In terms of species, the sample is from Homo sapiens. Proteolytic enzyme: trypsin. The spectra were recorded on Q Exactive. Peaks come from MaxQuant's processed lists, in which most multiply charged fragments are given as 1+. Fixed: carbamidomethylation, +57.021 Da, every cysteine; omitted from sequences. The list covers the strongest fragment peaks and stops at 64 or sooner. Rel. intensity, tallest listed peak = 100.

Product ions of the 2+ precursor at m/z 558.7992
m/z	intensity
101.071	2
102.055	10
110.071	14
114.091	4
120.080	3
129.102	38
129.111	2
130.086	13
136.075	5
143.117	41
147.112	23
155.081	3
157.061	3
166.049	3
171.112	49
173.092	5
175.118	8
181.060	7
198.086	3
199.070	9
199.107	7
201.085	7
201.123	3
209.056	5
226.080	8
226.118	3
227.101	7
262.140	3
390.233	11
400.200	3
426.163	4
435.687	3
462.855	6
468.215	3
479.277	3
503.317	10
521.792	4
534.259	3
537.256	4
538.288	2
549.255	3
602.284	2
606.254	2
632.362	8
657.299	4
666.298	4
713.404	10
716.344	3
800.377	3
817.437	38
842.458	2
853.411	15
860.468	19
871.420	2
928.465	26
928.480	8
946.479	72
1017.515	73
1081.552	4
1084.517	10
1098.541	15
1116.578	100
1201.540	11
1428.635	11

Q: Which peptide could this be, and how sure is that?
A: VAEGQELKDK, very strong, 99%

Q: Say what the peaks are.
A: 147.11 (y1 +K) | 262.14 (y2 +D) | 390.23 (y3 +K) | 503.32 (y4 +L) | 632.36 (y5 +E) | 817.44 (y7 +GQ) | 946.48 (y8 +E) | 1017.52 (y9 +A) | 171.11 (b2 +VA) | 129.10 (y1-H2O) | 130.09 (y1-NH3) | 928.47 (y8-H2O) | 143.12 (a2) | 1116.58 (precursor) | 173.09 (AE-CO internal) | 201.09 (AE internal) | 101.07 (Q immonium) | 102.06 (E immonium)

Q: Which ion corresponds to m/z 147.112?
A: The identity of the m/z 147.112 peak is y1: the last residue (K), charge 1+.

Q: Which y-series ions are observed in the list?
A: y1, y2, y3, y4, y5, y7, y8 and y9.